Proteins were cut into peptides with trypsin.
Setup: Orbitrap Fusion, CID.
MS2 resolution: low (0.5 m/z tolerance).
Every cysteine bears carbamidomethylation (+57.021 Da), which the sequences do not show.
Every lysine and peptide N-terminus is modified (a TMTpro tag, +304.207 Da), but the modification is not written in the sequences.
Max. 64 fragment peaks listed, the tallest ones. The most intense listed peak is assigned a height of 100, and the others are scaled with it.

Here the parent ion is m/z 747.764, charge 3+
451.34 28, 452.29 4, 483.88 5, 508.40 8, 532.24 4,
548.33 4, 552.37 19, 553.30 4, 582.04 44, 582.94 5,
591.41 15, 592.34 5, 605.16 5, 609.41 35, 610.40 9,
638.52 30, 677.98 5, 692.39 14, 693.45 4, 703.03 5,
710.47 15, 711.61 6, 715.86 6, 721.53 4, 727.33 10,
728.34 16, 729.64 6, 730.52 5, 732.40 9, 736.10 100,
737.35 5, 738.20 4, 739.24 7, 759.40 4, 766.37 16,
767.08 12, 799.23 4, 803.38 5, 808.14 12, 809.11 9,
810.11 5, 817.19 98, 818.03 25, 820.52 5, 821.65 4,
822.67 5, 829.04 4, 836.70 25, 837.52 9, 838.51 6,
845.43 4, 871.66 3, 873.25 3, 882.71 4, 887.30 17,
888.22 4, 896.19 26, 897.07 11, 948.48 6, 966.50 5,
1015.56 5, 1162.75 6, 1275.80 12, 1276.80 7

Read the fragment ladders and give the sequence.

The neutral mass of the precursor (m/z 747.764, 3+) is 2240.270 Da.

Stepping through the y ions from the C-terminus, beginning from water plus a proton (19.018):
y1 451.34: +432.32 = K(+304.21)
y2 552.37: +101.03 = T
y3 609.41: +57.04 = G
y4 710.47: +101.06 = T
y6 966.50: +256.03 = tentatively Q + Q
Beyond the last y ion, up to the whole peptide (MH+): 1274.78 = a gap (residues unknown)

b series from the N-terminal end, starting value H+ (1.007):
b? 759.40: +758.39 = a gap (residues unknown)
b? 1015.56: +256.16 = tentatively Q + Q
b? 1162.75: +147.19 = F
b? 1275.80: +113.05 = L/I

From these steps alone: [758.39 Da][256.16 Da]FL[256.03 Da]TGTK. L = Leu or Ile.

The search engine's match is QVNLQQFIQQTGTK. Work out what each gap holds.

Gap 758.39 -> [TMTpro]-QVNL (758.461)
Gap 256.16 -> QQ (256.117)
Gap 256.03 -> QQ (256.117)
The peptide's calculated mass is 2240.277 Da.

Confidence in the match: very strong, 99%
Fragment annotation: {"y1+": 451.34, "y1+ M+1": 452.29, "y6++": 483.88, "b6++": 508.40, "y2+": 552.37, "y2+ M+1": 553.30, "b7++": 582.04, "y3-H2O+": 591.41, "y3+": 609.41, "y3+ M+1": 610.40, "b8++": 638.52, "y9++": 677.98, "y4-H2O+": 692.39, "y4+": 710.47, "y4+ M+1": 711.61, "b4+": 759.40, "b10++": 766.37, "b11-H2O++": 808.14, "b11++": 817.19, "y5-H2O+": 820.52, "b12-H2O++": 836.70, "b13++ or y13-H2O++": 896.19, "y6+": 966.50, "b6+": 1015.56, "b7+": 1162.75, "b8+": 1275.80, "b8+ M+1": 1276.80}